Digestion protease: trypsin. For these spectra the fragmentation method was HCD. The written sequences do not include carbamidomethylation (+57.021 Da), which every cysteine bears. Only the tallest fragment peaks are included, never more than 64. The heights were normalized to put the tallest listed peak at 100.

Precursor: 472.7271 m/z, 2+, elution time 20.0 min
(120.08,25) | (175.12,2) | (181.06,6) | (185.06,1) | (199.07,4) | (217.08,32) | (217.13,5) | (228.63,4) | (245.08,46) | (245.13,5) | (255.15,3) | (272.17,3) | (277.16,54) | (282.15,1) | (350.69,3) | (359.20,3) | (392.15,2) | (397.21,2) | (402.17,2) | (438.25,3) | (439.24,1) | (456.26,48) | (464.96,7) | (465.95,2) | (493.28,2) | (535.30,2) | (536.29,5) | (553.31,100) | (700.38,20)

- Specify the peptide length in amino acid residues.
  The peptide is 8 residues long.

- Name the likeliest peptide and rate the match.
  DEFPPSPR
Estimated confidence: 0.99

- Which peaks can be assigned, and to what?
    120.08 immonium F
  175.12 y1
  217.08 a2
  217.13 int. FP-CO
  228.63 y4^2
  245.08 b2
  245.13 int. FP
  255.15 y2-NH3
  272.17 y2
  277.16 y5^2
  282.15 int. PPS
  350.69 y6^2
  359.20 y3
  392.15 b3
  438.25 y4-H2O
  456.26 y4
  535.30 y5-H2O
  536.29 y5-NH3
  553.31 y5
  700.38 y6

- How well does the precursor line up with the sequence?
  We calculate m/z 472.7272, so the error is -0.3 ppm.

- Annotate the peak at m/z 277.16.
  The annotation at m/z 277.16 is y5^2, which stands for the last 5 residues (PPSPR), charge 2+.

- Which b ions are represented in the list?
  b2 and b3.